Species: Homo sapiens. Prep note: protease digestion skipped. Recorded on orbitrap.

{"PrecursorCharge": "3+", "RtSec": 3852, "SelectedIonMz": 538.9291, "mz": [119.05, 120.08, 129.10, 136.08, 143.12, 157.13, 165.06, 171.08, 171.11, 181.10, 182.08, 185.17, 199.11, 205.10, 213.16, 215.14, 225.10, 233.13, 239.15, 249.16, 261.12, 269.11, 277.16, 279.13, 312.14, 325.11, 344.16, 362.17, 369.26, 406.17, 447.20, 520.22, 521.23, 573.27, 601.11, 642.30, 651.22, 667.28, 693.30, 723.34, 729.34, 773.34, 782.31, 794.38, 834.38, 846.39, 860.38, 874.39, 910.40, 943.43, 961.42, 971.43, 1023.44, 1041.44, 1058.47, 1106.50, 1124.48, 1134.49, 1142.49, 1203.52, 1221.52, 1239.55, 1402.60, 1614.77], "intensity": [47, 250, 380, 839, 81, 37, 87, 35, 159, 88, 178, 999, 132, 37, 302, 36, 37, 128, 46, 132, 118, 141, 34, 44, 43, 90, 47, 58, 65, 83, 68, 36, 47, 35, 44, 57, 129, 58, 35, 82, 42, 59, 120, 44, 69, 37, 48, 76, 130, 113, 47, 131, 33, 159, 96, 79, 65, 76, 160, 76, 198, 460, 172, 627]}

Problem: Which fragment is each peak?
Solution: 182.08 y1 +Y; 269.11 y2 +S; 406.17 y3 +H; 520.22 y4 +N; 667.28 y5 +F; 782.31 y6 +D; 910.40 y7 +K; 1041.44 y8 +M; 521.23 y8^2+; 1142.49 y9 +T; 1239.55 y10 +P; 1402.60 y11 +Y; 213.16 b2 +VI; 1023.44 y8-18; 1124.48 y9-18; 1221.52 y10-18; 693.30 y11-17^2+; 185.17 a2; 171.11 int PT-28; 181.10 int PT-18; 199.11 int PT; 225.10 int HS; 233.13 int YP-28; 249.16 int IY-28; 261.12 int YP; 277.16 int IY; 344.16 int YPT-18; 362.17 int YPT; 573.27 int PTMKD; 120.08 Imm-F; 136.08 Imm-Y

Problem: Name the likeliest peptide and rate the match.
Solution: VIYPTMKDFNHSY
Confidence: confident, 99%

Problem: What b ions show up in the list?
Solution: b2.

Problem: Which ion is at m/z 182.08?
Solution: m/z 182.08 corresponds to y1, i.e. the last residue (Y), charge 1+.